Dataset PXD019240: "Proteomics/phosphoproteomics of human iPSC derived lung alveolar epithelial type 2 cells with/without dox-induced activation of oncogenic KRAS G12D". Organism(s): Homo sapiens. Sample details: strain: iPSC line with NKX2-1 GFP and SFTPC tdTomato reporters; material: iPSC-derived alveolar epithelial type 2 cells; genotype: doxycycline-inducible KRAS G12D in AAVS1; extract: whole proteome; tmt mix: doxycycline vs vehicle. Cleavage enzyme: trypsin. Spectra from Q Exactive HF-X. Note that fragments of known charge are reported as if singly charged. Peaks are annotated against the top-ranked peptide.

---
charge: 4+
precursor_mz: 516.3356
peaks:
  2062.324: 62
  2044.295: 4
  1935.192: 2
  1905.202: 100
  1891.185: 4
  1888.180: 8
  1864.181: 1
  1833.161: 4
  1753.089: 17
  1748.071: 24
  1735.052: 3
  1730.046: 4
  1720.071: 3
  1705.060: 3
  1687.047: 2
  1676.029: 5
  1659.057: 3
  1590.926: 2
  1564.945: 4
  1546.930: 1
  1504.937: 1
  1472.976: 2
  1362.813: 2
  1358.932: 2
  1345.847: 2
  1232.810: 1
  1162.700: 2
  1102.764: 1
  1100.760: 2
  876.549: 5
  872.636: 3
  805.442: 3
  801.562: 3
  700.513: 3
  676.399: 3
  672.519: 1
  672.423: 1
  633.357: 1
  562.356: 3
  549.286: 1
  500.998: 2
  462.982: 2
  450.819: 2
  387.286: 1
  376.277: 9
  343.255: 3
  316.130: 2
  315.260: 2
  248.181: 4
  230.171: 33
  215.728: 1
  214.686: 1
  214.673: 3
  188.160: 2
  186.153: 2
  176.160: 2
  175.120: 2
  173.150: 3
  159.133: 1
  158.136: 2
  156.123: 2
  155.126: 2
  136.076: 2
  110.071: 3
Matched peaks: 230.171: intact tag, 315.260: a1, 343.255: b1, 376.277: y1, 450.819: b4²⁺, 462.982: b6³⁺, 500.998: b7³⁺, 562.356: y2, 672.519: a2, 676.399: y3, 700.513: b2, 801.562: b3, 805.442: y4, 1162.700: y5, 1362.813: y7, 1659.057: a8, 1687.047: b8, 1720.071: y8, 2062.324: p
Sequence: [TMT6plex]-LK[TMT6plex]TVK[TMT6plex]ENWK[TMT6plex] - 0.90
Modifications: a TMT 6/10/11-plex tag on the N-terminus, a TMT 6/10/11-plex tag on K2, a TMT 6/10/11-plex tag on K5 and a TMT 6/10/11-plex tag on K9
Theoretical neutral mass: 2061.3122 Da
Precursor error: +0.5 ppm
Explained intensity: 37%
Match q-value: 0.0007
Organism: Homo sapiens
Precursor neutral mass: 2061.313 Da